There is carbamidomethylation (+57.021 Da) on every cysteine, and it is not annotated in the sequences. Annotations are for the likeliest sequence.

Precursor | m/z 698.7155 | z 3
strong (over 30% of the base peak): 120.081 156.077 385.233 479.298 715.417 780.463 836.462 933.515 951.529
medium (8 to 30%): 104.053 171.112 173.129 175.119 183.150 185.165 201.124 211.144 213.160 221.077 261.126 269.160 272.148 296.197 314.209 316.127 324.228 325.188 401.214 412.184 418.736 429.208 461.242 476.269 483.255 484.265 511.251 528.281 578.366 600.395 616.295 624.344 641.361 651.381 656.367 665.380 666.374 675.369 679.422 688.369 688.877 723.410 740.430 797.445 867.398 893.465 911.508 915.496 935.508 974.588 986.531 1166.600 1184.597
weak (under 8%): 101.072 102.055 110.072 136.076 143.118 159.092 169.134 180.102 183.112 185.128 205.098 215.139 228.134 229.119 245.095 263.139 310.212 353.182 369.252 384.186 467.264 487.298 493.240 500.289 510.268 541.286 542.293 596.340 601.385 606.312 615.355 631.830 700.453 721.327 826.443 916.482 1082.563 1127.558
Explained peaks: 102.06 is immonium E, 104.05 is immonium M, 110.07 is immonium H, 156.08 is y1, 228.13 is internal-GLG, 269.16 is y2, 310.21 is internal-VPL, 316.13 is b4, 324.23 is internal-PLL, 369.25 is internal-VLVG, 401.21 is a5, 412.18 is b5-NH3, 429.21 is b5, 479.30 is y4, 510.27 is b6-H2O, 511.25 is b6-NH3, 528.28 is b6, 578.37 is y5, 624.34 is b7-NH3, 641.36 is b7, 679.42 is y6, 723.41 is b8-NH3, 740.43 is b8, 780.46 is y7, 797.45 is b9, 911.51 is y8, 1166.60 is b13-NH3, 1184.60 is y11
First choice: SGGNLVLVGLGSEMTTVPLLH
Est. probability: 0.99
Chemical formula: C92H156N24O29S; Share of listed intensity explained: 36%; Measured neutral mass: 2093.125 Da; Order not shown by the fragments: S1-N4, G11-E13, P18-L19

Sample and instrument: Taxonomy: Homo sapiens. Sample conditions: material: prostate tissue, FFPE radical prostatectomy; extract: whole cell protein extract, FASP digest; method: super-SILAC spike-in, SAX fractionation, Q Exactive. How were the ions fragmented? By HCD.